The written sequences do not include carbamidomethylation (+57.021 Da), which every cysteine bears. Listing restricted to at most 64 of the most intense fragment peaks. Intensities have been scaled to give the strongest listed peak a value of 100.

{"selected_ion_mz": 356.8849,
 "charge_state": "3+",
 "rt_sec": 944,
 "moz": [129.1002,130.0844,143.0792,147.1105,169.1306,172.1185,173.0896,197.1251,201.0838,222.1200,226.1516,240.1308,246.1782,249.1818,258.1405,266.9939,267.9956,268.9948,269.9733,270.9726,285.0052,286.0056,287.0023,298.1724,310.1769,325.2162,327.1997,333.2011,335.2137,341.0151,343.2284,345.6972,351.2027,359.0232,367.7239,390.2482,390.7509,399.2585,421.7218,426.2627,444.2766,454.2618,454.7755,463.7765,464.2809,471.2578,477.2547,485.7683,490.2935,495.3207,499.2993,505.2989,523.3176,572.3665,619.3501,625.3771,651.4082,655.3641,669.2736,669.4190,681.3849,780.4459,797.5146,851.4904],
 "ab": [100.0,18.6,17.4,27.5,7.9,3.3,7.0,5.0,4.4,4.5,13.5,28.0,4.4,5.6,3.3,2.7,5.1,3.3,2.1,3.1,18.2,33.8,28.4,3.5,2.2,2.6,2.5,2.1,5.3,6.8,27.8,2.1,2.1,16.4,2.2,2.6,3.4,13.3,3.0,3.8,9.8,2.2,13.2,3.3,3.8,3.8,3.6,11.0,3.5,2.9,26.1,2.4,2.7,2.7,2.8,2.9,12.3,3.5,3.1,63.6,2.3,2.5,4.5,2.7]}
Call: AAEKPKTPVK
Probability correct: 0.99
Competing matches: none close
Theoretical neutral mass: 1067.6339 Da | Explained intensity: 71% | Bonds covered: 9 of 9 | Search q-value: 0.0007 | Precursor neutral mass: 1067.633 Da | Order not fixed by the main ion series: none
Peak annotations:
| m/z | ion |
|---|---|
| 147.1105 | y1 |
| 246.1782 | y2 |
| 343.2284 | y3 |
| 172.1185 | y3 2+ |
| 444.2766 | y4 |
| 572.3665 | y5 |
| 669.4190 | y6 |
| 335.2137 | y6 2+ |
| 797.5146 | y7 |
| 399.2585 | y7 2+ |
| 463.7765 | y8 2+ |
| 499.2993 | y9 2+ |
| 333.2011 | y9 3+ |
| 143.0792 | b2 |
| 129.1002 | y1-H2O |
| 130.0844 | y1-NH3 |
| 325.2162 | y3-H2O |
| 426.2627 | y4-H2O |
| 651.4082 | y6-H2O |
| 390.7509 | y7-NH3 2+ |
| 454.7755 | y8-H2O 2+ |
| 490.2935 | y9-H2O 2+ |
| 240.1308 | b5-H2O 2+ |
| 351.2027 | prec-NH3 3+ |
| 169.1306 | int PV-CO |
| 173.0896 | int AE-CO |
| 197.1251 | int PV |
| 201.0838 | int AE |
| 226.1516 | int KP |
| 258.1405 | int EK |
| 298.1724 | int TPV |
| 327.1997 | int PKT |
| 523.3176 | int PKTPV |
| 464.2809 | y8 2+ 13C |

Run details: The study identifies Nicotiana benthamiana proteins that bind RNA fragments or signal sequences involved in selective small-RNA accumulation. RNA baits were used to trap interacting proteins, which were then identified by LC-MS/MS. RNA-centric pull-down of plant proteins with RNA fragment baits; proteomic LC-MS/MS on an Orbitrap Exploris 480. Proteins were proteolysed with trypsin. Precursors were fragmented using HCD; instrument: Orbitrap Exploris 480.